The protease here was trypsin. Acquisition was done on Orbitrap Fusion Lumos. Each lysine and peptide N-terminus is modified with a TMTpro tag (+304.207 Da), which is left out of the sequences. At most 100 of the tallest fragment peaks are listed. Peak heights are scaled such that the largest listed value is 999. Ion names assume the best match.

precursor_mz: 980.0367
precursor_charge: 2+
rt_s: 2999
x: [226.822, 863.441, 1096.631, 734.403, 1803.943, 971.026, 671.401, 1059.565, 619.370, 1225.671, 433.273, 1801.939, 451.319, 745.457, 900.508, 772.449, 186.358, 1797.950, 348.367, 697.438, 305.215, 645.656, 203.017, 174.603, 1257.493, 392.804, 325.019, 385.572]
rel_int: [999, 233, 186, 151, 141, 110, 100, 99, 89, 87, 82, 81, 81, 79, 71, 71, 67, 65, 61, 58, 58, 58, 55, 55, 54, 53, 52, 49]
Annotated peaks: intact tag at 305.215 | b1 at 433.273 | y1 at 451.319 | b3 at 619.370 | y3 at 671.401 | b4 at 734.403 | y4 at 772.449 | b5 at 863.441 | y5 at 900.508 | parent-H2O(2+) at 971.026 | b7 at 1059.565 | y7 at 1096.631 | y8 at 1225.671
Assignment: QSVDQ[Deamidated]PVQTGYK (confidence 0.99)
Mods: deamidation on Q5
Formula: C74[13C]14H141N17[15N]4O28
Calculated monoisotopic mass: 1958.0606 Da
Mass error: -0.9 ppm
Matched intensity: 42%
Bonds covered: 8 of 11
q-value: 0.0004
Stretches of unproven order: S2-V3, P6-V7, G10-Y11